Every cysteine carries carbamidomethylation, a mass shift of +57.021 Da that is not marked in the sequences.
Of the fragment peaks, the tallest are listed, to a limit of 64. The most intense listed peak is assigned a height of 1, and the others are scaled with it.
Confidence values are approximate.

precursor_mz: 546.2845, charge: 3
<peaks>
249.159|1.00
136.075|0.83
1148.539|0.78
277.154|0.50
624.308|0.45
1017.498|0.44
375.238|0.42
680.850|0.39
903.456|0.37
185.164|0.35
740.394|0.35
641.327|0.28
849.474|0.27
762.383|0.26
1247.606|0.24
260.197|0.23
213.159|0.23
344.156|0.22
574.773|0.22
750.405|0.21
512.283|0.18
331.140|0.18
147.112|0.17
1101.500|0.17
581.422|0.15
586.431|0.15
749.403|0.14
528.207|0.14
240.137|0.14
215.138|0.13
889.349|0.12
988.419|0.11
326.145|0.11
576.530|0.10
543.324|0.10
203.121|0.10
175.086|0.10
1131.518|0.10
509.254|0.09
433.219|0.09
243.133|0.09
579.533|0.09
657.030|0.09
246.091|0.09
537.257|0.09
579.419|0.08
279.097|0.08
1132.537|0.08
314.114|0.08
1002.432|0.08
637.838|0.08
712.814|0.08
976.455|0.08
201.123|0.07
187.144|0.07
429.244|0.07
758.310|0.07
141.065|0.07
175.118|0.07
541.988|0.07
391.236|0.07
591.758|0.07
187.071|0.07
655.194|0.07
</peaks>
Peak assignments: 147.112 -> y1 +K; 260.197 -> y2 +L; 512.283 -> y4 +HD; 641.327 -> y5 +E; 740.394 -> y6 +V; 903.456 -> y7 +Y; 1017.498 -> y8 +N; 509.254 -> y8²⁺; 1148.539 -> y9 +M; 574.773 -> y9²⁺; 1247.606 -> y10 +V; 624.308 -> y10²⁺; 680.850 -> y11²⁺ +I; 762.383 -> y12²⁺ +Y; 277.154 -> b2 +IY; 1131.518 -> y9-NH3; 249.159 -> a2; 185.164 -> internal IV-CO; 213.159 -> internal IV; 246.091 -> internal MN; 136.075 -> imm Y
Peptide candidates:
  IYIVMNYVEHDLK - 99%
Formula: C76H117N17O21S
Error: -0.9 ppm
Order not shown by the fragments: H10-D11

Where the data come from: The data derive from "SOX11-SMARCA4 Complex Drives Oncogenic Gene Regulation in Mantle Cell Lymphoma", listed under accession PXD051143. The sample was taken from Homo sapiens. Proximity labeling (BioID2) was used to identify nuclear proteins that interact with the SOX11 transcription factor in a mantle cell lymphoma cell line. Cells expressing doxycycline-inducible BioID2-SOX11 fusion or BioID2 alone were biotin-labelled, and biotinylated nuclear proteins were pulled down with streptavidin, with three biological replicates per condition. Sample details: strain: JVM2; material: nuclear protein extract; genotype: BioID2-SOX11 fusion; treatment: doxycycline 0.1 ug/mL and biotin 50 uM; time: 24 h; extract: streptavidin pull-down of biotinylated proteins. Protein digestion was performed with trypsin. For these measurements the instrument was Orbitrap Fusion Lumos and fragmentation was done by HCD.